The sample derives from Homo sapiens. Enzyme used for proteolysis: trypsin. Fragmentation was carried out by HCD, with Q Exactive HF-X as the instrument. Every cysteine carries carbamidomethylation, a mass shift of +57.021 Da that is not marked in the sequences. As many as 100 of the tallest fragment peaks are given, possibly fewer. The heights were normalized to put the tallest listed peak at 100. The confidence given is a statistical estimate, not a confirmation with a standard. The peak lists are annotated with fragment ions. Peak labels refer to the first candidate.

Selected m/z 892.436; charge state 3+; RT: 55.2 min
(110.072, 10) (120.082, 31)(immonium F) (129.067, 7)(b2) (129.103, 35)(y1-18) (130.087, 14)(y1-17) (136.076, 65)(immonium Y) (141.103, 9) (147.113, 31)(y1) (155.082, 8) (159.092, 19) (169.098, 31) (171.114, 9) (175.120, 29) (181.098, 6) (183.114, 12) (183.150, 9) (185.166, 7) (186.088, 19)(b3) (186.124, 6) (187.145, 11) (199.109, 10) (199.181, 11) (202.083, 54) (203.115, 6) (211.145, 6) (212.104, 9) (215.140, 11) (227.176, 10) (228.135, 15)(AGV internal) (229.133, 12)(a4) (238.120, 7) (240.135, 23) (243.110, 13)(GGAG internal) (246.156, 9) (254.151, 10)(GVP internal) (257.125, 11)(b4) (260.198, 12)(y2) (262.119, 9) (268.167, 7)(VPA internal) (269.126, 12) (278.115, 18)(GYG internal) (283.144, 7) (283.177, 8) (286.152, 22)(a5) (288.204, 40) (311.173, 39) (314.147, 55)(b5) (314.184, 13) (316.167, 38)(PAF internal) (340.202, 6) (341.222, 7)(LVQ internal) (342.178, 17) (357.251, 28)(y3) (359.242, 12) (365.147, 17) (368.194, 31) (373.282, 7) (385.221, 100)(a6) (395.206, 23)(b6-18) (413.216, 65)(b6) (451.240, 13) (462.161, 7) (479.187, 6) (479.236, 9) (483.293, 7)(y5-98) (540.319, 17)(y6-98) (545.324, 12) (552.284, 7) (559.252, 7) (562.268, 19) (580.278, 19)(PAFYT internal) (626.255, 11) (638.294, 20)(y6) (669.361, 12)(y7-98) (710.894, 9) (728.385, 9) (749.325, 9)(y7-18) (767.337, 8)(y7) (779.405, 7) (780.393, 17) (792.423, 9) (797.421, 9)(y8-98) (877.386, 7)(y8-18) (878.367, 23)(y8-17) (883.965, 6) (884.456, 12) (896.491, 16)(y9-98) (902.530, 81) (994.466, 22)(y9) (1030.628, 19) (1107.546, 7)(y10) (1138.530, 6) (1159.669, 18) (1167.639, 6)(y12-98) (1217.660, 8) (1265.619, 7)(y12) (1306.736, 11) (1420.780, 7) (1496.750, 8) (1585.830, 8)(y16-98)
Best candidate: AGGAGVPAFYTPTGYGTLVQEGGS(+79.97)PIK
Probability: 0.95
PTMs: phosphorylation on S24; Calculated mass: 2674.2680 Da; Explained intensity: 49%; Cleavages seen: 13 of 26; From protein: Succinyl-CoA:3-ketoacid coenzyme A transferase 1, mitochondrial (OXCT1, P55809); Location: 147-173; Observed mass: 2674.286 Da